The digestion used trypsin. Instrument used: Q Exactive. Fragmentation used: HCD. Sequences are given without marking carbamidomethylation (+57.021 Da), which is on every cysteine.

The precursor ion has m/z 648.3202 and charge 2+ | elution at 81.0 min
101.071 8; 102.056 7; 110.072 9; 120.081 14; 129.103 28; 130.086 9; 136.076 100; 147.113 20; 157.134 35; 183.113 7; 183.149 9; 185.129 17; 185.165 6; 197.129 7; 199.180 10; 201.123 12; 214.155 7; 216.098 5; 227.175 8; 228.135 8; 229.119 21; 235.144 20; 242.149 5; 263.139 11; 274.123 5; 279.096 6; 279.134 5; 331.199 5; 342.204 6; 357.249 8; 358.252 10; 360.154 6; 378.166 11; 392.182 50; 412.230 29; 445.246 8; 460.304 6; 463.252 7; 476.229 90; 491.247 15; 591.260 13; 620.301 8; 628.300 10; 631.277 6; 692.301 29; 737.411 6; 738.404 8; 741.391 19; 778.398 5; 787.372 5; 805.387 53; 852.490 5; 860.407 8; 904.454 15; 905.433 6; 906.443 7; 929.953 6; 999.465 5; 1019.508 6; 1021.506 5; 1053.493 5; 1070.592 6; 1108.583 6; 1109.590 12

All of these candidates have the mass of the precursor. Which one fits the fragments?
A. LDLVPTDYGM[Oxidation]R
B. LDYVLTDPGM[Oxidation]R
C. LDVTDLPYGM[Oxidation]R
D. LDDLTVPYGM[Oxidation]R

B; LDYVLTDPGM[Oxidation]R.

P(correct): 0.98
Interpreted peaks: imm. Y (136.076), a(2) (201.123), b(2) (229.119), YV-CO internal (235.144), YV internal (263.139), DY internal (279.096), DYV internal (378.166), b(3) (392.182), y(4)-CH4SO (412.230), a(4) (463.252), y(4) (476.229), b(4) (491.247), y(5) (591.260), y(6) (692.301), y(7)-CH4SO (741.391), y(7)-H2O (787.372), y(7) (805.387), y(8) (904.454)